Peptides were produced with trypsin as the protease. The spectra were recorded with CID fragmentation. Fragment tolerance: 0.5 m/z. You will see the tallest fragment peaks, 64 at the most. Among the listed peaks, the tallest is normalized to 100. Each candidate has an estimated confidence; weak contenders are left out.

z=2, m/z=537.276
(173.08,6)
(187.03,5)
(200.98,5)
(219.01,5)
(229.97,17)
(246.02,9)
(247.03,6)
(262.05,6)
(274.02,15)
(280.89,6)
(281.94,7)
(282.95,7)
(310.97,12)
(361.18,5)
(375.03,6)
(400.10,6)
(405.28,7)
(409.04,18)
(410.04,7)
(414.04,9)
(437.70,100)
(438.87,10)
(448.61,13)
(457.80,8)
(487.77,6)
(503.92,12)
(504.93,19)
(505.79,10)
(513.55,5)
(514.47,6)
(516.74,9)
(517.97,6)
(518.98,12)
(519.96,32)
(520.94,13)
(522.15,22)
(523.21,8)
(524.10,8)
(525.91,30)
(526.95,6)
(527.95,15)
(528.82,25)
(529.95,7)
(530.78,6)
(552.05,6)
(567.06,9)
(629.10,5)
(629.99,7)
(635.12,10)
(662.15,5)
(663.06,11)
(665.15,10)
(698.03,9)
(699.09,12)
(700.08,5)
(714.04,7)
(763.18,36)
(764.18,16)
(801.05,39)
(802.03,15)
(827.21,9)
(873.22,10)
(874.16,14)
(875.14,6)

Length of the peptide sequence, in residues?
Number of residues: 8.

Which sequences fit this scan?
YM[Oxidation]QLLFSR (95%)

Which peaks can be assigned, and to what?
[(262.05, "y2"), (409.04, "y3"), (522.15, "y4"), (635.12, "y5"), (763.18, "y6"), (310.97, "b2"), (552.05, "b4"), (665.15, "b5"), (410.04, "y3 isotope"), (523.21, "y4 isotope"), (764.18, "y6 isotope")]

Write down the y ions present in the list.
y2, y3, y4, y5 and y6.

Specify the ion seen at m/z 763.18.
The peak at m/z 763.18 belongs to y6, i.e. the last 6 residues (QLLFSR), charge 1+.

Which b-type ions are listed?
b2, b4 and b5.

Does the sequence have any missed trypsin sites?
None present.